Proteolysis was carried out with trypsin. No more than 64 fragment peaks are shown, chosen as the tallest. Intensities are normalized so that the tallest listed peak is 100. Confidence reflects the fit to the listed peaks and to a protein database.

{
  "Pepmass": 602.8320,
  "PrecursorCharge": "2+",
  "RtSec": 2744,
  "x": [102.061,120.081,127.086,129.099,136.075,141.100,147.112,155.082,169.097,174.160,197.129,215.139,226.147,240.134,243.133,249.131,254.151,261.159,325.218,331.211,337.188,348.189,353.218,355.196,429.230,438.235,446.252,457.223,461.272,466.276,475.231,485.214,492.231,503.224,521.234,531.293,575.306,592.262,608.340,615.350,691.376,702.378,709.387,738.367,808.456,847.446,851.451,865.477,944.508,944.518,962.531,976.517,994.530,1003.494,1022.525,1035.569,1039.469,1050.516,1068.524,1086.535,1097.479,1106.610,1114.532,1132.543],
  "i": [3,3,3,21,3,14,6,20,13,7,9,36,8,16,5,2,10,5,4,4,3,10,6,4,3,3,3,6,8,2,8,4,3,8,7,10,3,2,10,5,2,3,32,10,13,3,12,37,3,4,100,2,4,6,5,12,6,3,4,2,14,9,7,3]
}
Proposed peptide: ELPGVTFLSNK
Certainty: 99%
Molecular formula: C55H89N13O17
Explained intensity: 53%
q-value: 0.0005
Fragment assignments: 147.11 [y1], 261.16 [y2], 348.19 [y3], 461.27 [y4], 608.34 [y5], 709.39 [y6], 355.20 [y6++], 808.46 [y7], 865.48 [y8], 962.53 [y9], 243.13 [b2], 944.51 [b9], 691.38 [y6-H2O], 944.52 [y9-H2O], 215.14 [a2], 127.09 [int. PG-CO], 155.08 [int. PG], 254.15 [int. PGV], 615.35 [int. PGVTFL], 120.08 [imm(F)]